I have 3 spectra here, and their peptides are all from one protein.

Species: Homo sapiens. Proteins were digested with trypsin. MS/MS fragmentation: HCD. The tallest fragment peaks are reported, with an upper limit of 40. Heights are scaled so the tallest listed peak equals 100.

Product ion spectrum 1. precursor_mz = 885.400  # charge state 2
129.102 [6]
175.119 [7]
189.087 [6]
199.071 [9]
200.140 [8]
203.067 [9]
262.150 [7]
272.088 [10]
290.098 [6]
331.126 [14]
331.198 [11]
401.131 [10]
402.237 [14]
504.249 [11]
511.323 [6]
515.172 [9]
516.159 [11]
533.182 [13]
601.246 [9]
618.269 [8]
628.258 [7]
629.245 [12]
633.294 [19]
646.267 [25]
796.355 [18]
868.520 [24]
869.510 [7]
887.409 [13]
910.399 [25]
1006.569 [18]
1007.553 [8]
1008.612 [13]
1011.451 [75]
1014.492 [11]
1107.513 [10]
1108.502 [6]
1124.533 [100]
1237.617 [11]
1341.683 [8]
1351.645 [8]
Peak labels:
ion	m/z
y(1) +R	175.119
y(2) +S	262.150
y(4) +NQ	504.249
y(5) +E	633.294
y(6) +Y	796.355
y(7) +N	910.399
y(8) +T	1011.451
y(9) +L	1124.533
y(10) +I	1237.617
y(11) +N	1351.645
b(2) +SD	203.067
b(3) +S	290.098
b(5) +EN	533.182
b(6) +I	646.267
y(9)-NH3	1107.513
b(3)-H2O	272.088
b(4)-H2O	401.131
b(5)-H2O	515.172
b(5)-NH3	516.159
b(6)-H2O	628.258
b(6)-NH3	629.245
a(6)	618.269
int. SEN	331.126
Suggested sequence: SDSENILTNYENQSR
Confidence in the match: secure

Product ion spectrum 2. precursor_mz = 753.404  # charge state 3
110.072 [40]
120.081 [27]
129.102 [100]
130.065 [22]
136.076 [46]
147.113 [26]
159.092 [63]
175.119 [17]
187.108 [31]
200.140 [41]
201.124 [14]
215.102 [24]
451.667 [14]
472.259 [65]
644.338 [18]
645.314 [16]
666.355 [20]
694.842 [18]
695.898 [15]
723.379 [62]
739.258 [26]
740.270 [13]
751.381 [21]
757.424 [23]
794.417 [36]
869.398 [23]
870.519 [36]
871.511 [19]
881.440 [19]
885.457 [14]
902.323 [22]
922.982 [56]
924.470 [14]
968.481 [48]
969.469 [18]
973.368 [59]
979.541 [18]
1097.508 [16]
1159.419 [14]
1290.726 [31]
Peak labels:
ion	m/z
y(1) +K	147.113
y(4) +PPM	472.259
y(6) +TA	644.338
y(7) +I	757.424
y(8) +L	870.519
y(12)	1290.726
y(17)++	922.982
b(2) +DV	215.102
b(8)	869.398
b(9) +V	968.481
b(12)++ +PSH	645.314
b(13)++ +V	694.842
b(14)++ +L	751.381
y(1)-H2O	129.102
b(17)-NH3++	885.457
a(2)	187.108
int. AK	200.140
imm H	110.072
Suggested sequence: DVAKPNEDVPSHVLITAPPMK
Confidence in the match: secure

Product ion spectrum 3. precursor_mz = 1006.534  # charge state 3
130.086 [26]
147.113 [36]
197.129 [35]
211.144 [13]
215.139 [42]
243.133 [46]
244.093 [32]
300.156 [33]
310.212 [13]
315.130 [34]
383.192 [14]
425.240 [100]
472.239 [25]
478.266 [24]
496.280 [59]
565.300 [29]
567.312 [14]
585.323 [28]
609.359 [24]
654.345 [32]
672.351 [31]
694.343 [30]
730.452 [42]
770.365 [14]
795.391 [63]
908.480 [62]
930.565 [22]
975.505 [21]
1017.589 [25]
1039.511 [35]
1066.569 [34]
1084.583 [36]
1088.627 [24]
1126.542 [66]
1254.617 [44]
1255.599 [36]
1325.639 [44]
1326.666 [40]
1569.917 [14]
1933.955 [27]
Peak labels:
ion	m/z
y(1) +K	147.113
y(4) +M(ox)AI	478.266
y(5) +S	565.300
y(6) +E	694.343
y(7) +T	795.391
y(8) +I	908.480
y(9) +M	1039.511
y(10) +S	1126.542
y(11) +Q	1254.617
y(12) +A	1325.639
b(2) +EI	243.133
b(6)	585.323
b(7) +S	672.351
b(11)	1084.583
y(1)-NH3	130.086
b(4)-H2O	425.240
b(5)-H2O	496.280
b(6)-H2O	567.312
b(7)-H2O	654.345
b(11)-H2O	1066.569
a(2)	215.139
int. PV	197.129
int. IP	211.144
int. PTT	300.156
int. IPV	310.212
int. PTTIPV	609.359
Suggested sequence: EIISAASPTTIPVLDALAQSMITESM(ox)AIK
Confidence in the match: secure

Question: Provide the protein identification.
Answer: Dystonin (DST, Q03001).